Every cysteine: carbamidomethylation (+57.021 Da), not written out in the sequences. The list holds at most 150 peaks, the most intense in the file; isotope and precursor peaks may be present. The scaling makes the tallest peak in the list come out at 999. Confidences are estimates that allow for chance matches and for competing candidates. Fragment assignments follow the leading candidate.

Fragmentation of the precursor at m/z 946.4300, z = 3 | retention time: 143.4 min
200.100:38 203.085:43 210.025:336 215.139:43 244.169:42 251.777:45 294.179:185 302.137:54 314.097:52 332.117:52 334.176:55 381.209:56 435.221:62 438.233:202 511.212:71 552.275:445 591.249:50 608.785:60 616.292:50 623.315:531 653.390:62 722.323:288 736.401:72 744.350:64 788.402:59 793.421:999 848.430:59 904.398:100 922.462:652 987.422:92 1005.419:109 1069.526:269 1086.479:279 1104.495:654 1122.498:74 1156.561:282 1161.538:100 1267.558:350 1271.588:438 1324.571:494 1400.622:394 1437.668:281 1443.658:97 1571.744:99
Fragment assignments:
m/z 793.421: y(8)
m/z 1104.495: b(9)
m/z 922.462: y(9)
m/z 623.315: y(6)
m/z 1324.571: b(11)
m/z 552.275: y(5)
m/z 1271.588: y(12)
m/z 1400.622: y(13)
m/z 1267.558: b(10)
m/z 1156.561: y(11)
m/z 1437.668: b(12)
m/z 1086.479: b(9)-18
m/z 1069.526: y(10)
m/z 438.233: y(4)
m/z 294.179: y(2)
m/z 1005.419: b(8)
m/z 904.398: b(7)
m/z 987.422: b(8)-18
m/z 736.401: y(7)
m/z 744.350: b(6)
m/z 381.209: y(3)
m/z 334.176: int(YGI)
m/z 616.292: b(5)
m/z 203.085: b(2)
Possible sequences:
1. MALYHQCTVYGIEDSFEGLANGSFK | 0.99
Mods: only the fixed ones; Formula: C126H185N31O40S2; Calculated monoisotopic mass: 2836.2837 Da; Error: -5.5 ppm; Bonds covered: 20 of 24; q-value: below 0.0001; From protein: ATP-dependent 6-phosphofructokinase 1 (pfk-1.1, Q9TZL8); Protein's organism: Caenorhabditis elegans; Precursor neutral mass: 2836.268 Da

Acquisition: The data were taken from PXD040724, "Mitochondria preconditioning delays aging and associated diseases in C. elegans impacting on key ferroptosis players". In terms of species, the sample is from Caenorhabditis elegans. Protease for the digest: trypsin. The instrument used was Q Exactive.